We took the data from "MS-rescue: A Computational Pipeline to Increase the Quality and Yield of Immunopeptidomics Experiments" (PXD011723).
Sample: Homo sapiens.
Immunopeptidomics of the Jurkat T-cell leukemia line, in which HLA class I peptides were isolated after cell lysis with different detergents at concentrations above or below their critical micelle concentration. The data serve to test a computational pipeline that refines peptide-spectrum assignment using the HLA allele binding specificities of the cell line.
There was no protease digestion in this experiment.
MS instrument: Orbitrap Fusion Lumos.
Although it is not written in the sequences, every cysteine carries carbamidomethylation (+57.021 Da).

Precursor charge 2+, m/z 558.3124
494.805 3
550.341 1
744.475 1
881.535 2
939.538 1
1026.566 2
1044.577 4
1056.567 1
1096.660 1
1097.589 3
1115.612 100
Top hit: RPRTEVSLSA
How sure: about even
Measured neutral mass: 1114.610 Da
Explained peaks: 939.54: b8, 1026.57: b9, 1115.61: parent